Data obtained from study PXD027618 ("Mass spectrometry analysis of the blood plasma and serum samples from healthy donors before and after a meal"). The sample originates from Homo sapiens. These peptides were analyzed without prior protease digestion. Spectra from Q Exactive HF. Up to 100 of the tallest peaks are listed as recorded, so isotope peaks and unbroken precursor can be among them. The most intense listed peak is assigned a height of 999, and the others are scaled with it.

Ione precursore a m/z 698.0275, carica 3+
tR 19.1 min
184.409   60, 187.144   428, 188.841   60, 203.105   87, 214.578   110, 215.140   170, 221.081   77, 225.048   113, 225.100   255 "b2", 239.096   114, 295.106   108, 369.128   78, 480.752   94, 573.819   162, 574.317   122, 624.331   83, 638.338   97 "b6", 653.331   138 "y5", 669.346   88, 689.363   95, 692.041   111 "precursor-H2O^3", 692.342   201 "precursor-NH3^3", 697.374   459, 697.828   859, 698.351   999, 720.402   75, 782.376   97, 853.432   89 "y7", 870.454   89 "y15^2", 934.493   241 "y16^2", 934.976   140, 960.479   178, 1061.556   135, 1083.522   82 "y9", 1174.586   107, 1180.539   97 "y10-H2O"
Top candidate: SHKDLGKKDTETVYSEVR, fairly high
PTMs: none; Mass error: +0.5 ppm; Intensity explained: 22%; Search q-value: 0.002; Protein match: Platelet endothelial cell adhesion molecule (PECAM1, P16284); Location: 700-717; Organism: Homo sapiens; Precursor neutral mass: 2091.061 Da; Order not fixed by the main ion series: S1-H2, D4-G6, K7-D9, T10-E11, T12-V13, Y14-R18